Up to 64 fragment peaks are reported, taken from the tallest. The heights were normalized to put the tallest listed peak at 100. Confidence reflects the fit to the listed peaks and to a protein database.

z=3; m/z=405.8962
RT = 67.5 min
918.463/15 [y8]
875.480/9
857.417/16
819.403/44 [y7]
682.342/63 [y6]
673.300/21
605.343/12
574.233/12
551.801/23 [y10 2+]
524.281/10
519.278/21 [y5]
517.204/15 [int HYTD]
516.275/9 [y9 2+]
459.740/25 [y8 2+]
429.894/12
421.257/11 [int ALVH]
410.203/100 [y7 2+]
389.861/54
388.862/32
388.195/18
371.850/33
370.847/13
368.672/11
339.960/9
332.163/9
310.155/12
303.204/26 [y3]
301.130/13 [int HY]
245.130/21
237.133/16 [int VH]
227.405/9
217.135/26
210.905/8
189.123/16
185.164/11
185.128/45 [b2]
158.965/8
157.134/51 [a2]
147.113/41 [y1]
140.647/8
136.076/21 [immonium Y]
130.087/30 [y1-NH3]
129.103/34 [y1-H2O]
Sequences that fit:
- IALVHYTDGVK (confident, 99%)
Chemical formula: C56H90N14O16; Bonds covered: 8 of 10; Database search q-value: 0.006; Protein: Large ribosomal subunit protein uL2 (rplB, Q04MN3); Location: 91-101; Neutral mass: 1214.667 Da; Peptide ends: one end was not made by the enzyme

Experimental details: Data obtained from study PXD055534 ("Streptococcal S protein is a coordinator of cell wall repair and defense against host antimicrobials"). Organism of origin: Streptococcus pneumoniae D39. Experimental condition: strain: D39; material: cell lysate; medium: C+Y medium; time: exponential phase (OD600 0.2); extract: GFP-Trap pull-down. The protease used was trypsin. Acquired on Orbitrap Exploris 480.